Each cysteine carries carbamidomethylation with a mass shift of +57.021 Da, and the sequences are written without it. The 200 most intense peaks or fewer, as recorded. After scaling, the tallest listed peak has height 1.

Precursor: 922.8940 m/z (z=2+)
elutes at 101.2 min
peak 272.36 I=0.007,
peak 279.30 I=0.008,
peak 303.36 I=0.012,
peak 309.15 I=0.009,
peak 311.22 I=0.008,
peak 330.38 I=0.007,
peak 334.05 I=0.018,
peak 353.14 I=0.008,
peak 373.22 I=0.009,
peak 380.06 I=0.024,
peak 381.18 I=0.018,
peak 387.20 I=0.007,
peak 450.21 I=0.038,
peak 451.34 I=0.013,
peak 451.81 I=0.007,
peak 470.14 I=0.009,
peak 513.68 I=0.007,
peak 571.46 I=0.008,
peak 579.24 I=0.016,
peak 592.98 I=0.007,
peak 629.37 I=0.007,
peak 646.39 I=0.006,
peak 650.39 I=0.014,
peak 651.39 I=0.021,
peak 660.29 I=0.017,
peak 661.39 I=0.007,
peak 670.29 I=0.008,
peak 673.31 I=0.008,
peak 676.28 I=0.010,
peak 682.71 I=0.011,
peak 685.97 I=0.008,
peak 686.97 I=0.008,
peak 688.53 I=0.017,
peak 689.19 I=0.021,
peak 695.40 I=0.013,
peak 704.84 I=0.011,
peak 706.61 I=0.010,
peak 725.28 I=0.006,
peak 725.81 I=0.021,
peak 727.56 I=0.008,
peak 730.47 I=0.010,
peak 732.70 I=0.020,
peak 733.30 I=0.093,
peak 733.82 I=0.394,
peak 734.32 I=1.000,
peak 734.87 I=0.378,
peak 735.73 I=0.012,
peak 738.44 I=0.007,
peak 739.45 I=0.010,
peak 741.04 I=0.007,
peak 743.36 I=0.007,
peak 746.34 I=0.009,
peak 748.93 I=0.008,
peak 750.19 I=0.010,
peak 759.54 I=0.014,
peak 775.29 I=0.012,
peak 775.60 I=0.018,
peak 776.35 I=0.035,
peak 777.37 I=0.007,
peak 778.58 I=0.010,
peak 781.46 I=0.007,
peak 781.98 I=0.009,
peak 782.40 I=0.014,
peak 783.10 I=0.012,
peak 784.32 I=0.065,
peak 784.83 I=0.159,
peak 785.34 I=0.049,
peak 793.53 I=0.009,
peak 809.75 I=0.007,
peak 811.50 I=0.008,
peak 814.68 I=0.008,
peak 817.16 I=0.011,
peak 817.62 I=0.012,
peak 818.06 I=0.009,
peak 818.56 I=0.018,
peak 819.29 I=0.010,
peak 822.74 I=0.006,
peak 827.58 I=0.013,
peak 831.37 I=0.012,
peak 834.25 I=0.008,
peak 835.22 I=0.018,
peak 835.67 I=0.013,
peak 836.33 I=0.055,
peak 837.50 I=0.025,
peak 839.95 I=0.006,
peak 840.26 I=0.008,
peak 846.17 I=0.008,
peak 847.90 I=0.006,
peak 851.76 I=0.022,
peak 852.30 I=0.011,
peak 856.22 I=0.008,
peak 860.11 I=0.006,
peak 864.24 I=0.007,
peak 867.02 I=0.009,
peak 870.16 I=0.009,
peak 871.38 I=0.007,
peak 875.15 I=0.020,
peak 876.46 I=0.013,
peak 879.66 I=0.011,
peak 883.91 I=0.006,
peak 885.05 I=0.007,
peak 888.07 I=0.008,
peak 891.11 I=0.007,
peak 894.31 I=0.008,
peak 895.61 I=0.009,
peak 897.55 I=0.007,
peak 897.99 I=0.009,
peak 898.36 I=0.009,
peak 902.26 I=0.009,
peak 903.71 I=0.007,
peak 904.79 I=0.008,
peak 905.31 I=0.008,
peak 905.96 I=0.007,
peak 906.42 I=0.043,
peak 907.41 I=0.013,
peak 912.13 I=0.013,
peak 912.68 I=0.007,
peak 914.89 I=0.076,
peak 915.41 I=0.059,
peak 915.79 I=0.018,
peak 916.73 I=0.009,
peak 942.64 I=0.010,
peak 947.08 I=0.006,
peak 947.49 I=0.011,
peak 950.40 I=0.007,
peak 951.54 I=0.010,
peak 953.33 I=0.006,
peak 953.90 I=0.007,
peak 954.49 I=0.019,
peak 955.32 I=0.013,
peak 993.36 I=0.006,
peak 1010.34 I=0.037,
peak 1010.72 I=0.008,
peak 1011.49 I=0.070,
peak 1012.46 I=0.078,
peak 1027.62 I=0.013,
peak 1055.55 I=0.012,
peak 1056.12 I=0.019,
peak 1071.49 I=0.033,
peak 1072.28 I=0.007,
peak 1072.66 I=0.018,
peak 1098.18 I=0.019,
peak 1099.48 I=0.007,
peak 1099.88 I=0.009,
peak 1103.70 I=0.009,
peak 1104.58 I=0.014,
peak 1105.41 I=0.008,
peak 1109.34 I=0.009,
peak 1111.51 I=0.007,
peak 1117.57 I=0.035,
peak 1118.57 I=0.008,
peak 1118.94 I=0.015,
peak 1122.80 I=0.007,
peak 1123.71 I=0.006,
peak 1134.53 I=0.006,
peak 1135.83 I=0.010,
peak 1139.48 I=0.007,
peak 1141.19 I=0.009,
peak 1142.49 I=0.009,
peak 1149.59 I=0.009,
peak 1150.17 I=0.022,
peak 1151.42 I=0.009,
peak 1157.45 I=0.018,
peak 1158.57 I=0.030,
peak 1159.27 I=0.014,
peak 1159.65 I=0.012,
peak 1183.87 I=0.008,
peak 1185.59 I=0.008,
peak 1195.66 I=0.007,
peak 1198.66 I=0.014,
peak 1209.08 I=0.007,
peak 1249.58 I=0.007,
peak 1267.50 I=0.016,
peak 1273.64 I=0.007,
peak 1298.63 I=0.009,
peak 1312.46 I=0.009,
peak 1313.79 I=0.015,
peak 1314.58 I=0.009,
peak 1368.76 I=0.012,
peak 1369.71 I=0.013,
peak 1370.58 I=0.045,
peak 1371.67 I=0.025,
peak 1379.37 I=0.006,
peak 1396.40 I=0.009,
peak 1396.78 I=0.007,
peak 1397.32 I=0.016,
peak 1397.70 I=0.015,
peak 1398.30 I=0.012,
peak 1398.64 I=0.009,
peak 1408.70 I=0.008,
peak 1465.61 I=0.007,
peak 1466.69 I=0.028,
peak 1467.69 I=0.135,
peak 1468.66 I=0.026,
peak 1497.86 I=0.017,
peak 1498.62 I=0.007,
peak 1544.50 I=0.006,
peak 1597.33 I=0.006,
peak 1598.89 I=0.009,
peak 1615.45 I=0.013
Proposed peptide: DYTPPNFGGDMAEFAGR (0.90)
Modifications: none
Precursor mass error: -5.5 ppm
Matched intensity: 10%
Cleavages seen: 3 of 16
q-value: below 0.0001
Protein: Uncharacterized protein (AB1Y20_012749, A0AB34IIR4)
Location: 303-319
Organism: Prymnesium parvum
Order not shown by the fragments: D1-T3, P4-F7, G8-E13, F14-R17
Assignments:
- b3, 380.06
- y4, 450.21
- y4 M+1, 451.34
- y14 2+, 733.82
- y10, 1010.34

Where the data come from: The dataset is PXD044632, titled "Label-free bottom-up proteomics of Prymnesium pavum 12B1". Taxonomy: Prymnesium parvum. Conditions of this sample: strain: 12B1; material: lyophilized cell pellet; extract: tryptic peptides (urea/SDS lysate). Proteins were proteolysed with trypsin. For these measurements the instrument was Orbitrap Fusion and fragmentation was done by CID. MS2 resolution: low (0.5 m/z tolerance).